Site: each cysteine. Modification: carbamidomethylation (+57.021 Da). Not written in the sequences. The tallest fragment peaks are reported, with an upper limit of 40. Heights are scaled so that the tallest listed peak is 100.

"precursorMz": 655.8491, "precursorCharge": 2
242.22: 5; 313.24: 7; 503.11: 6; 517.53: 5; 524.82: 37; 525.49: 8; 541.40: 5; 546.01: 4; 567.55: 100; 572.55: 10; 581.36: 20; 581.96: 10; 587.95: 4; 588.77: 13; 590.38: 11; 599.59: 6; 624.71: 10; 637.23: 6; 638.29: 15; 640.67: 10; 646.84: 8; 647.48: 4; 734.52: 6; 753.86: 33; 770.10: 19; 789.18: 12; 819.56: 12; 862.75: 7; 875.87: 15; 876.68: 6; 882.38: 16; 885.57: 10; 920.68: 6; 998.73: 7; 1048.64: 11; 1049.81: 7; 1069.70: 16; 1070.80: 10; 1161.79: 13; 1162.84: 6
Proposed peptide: LQALDLAHWLM
Posterior probability: 0.99
Modified residues: none
Molecular formula: C61H95N15O15S
Precursor mass error: -1.2 ppm
Share of listed intensity explained: 36%
Backbone bonds with an ion: 8 of 10
Precursor neutral mass: 1309.684 Da
Specificity: one end was not made by the enzyme
Peaks accounted for: 524.82 = b9²⁺; 581.36 = b10²⁺; 1069.70 = y9; 1161.79 = b10; 590.38 = y10-H2O²⁺; 1048.64 = b9; 885.57 = y7; 1070.80 = y9 M+1; 646.84 = prec-H2O²⁺; 998.73 = y8; 313.24 = b3; 862.75 = b8; 1049.81 = b9 M+1; 599.59 = y10²⁺; 1162.84 = b10 M+1; 242.22 = b2; 541.40 = b5

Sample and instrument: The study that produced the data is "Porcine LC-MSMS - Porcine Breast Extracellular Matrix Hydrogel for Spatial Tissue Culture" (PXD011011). Sample: Sus scrofa domesticus. Conditions of this sample: material: decellularized breast fatty tissue extracellular matrix. The proteins underwent trypsin digestion. Acquired on LTQ Orbitrap Elite. Fragment m/z values are accurate only to about 0.5.